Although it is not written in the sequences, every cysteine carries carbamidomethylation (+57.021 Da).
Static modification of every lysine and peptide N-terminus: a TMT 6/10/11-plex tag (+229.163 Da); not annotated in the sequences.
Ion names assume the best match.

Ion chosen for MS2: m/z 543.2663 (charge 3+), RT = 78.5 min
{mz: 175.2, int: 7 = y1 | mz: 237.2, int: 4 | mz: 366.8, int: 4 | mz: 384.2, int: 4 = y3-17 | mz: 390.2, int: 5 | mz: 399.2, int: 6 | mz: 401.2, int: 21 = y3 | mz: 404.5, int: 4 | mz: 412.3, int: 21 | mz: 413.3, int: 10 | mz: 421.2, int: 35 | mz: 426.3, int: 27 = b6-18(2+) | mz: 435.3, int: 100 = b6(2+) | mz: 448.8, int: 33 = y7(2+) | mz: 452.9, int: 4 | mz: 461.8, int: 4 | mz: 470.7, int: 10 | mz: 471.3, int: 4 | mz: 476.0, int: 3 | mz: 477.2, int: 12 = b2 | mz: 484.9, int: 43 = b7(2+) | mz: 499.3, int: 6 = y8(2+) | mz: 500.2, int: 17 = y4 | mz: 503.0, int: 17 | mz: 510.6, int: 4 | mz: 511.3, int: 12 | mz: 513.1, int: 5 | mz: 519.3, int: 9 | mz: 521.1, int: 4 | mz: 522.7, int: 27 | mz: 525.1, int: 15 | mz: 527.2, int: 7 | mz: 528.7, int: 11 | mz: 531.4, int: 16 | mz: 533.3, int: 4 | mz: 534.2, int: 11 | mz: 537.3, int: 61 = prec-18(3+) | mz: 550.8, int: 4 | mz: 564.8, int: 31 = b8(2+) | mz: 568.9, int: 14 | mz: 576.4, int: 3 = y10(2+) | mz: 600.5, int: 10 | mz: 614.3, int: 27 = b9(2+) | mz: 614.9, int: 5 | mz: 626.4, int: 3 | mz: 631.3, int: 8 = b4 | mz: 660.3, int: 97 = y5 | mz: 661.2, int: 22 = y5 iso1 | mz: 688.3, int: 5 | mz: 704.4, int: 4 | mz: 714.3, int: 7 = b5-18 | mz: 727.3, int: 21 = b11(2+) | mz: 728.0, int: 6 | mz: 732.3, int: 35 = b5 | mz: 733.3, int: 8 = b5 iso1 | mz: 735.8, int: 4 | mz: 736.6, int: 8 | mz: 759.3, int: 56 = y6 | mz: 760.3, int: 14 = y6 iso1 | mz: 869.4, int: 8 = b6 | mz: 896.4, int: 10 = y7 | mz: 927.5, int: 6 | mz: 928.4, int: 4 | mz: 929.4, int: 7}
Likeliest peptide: SCPGTHVCVPER
How sure: high, 99%
Error: -2.4 ppm
Explained intensity: 67%
Bond coverage: 8 of 11
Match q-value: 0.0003
From protein: Prolow-density lipoprotein receptor-related protein 1 (Lrp1, G3V928)
Position in protein: 2781-2792
Taxon: Rattus norvegicus
Cleavage: one end was not made by the enzyme

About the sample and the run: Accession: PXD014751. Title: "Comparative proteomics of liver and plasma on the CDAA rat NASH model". The sample originates from Rattus norvegicus. Recorded for this sample: strain: Han Wistar (RjHan:WI); time: 12 weeks on diet; diet: CDAA and CSAA animals mixed in one TMT plex. Enzyme used for proteolysis: trypsin. Which instrument and fragmentation? Orbitrap Fusion Lumos and CID. Low-resolution MS/MS; allow 0.5 m/z on fragment masses.